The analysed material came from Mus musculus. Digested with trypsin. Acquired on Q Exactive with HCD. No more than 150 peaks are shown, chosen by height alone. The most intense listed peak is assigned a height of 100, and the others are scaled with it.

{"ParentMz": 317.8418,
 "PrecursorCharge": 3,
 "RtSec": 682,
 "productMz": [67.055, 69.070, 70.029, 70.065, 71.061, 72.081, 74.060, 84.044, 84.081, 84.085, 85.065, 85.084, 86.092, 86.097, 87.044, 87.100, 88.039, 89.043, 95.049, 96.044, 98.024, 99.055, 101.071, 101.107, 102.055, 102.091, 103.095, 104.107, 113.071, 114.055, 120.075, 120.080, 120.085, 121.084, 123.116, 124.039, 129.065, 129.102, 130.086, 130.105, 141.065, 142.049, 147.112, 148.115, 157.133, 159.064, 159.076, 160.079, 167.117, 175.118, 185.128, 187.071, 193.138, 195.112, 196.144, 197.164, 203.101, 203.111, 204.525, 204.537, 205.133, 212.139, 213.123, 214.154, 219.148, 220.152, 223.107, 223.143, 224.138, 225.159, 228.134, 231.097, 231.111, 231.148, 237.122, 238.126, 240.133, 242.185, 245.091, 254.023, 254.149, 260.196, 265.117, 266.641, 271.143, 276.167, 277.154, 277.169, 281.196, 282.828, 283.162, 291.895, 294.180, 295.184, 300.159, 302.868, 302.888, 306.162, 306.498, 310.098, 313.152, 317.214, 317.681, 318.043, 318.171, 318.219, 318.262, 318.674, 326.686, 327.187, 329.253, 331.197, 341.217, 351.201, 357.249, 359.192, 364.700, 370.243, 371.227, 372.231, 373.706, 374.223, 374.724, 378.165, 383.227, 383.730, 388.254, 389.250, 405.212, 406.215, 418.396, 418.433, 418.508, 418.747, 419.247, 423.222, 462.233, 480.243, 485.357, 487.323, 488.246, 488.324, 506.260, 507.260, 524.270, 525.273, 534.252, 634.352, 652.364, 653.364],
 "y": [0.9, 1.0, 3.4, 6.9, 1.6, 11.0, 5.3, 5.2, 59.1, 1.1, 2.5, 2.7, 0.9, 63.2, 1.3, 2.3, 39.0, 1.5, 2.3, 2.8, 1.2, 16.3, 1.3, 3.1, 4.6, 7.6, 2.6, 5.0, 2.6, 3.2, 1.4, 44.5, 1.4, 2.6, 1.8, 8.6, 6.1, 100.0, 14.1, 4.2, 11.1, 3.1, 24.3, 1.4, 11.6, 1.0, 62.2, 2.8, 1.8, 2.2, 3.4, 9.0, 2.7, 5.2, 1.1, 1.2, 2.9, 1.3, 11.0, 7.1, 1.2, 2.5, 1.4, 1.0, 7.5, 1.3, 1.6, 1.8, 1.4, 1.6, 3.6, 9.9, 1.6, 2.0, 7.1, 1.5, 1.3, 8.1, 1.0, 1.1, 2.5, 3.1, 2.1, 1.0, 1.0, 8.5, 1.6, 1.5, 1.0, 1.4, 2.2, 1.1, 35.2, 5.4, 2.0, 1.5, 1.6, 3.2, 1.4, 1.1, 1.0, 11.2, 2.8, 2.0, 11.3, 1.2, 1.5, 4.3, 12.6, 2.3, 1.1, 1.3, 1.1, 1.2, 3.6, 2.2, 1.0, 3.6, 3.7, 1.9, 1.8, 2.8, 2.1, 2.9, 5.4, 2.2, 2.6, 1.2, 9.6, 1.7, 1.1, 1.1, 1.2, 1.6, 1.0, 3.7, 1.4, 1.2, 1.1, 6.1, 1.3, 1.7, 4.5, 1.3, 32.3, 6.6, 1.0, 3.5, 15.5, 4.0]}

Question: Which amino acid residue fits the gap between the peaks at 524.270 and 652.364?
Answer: Gap 128.094: lysine (K), residue mass 128.095.

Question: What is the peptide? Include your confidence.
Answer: DALKTEFK, confident

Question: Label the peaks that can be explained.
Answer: 129.102 (y1-H2O+), 86.097 (imm(L/I)), 159.076 (a2+), 84.081 (imm(K-NH3)), 120.080 (imm(F)), 88.039 (a1+), 294.180 (y2+), 524.270 (y4+), 147.112 (y1+), 652.364 (y5+), 130.086 (y1-NH3+), 326.686 (y5++), 157.133 (int(AL-CO)), 231.097 (int(TE)), 405.212 (y3-H2O+), 187.071 (b2+), 276.167 (y2-H2O+), 242.185 (int(LK)), 525.273 (y4+ isotope), 295.184 (y2+ isotope), 383.227 (y6++), 74.060 (y1++), 84.044 (imm(E-H2O)), 102.055 (imm(E)), 506.260 (y4-H2O+), 130.105 (y1-H2O+ isotope), 653.364 (y5+ isotope), 423.222 (y3+), 634.352 (y5-H2O+), 185.128 (int(AL)), 101.107 (imm(K)), 203.101 (int(TE-CO)), 378.165 (int(TEF)), 160.079 (a2+ isotope), 374.223 (y6-H2O++), 85.084 (imm(K-NH3) isotope), 121.084 (imm(F) isotope), 87.100 (imm(L/I) isotope), 327.187 (y5++ isotope), 383.730 (y6++ isotope), 359.192 (int(KTE)), 374.724 (y6-H2O++ isotope), 406.215 (y3-H2O+ isotope), 277.154 (y2-NH3+), 418.747 (y7++), 89.043 (a1+ isotope), 277.169 (y2-H2O+ isotope), 148.115 (y1+ isotope), 507.260 (y4-H2O+ isotope), 203.111 (y3-H2O++), 419.247 (y7++ isotope)

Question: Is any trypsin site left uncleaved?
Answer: After K4; 1 in total.

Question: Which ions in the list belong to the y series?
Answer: y1, y2, y3, y4, y5, y6 and y7.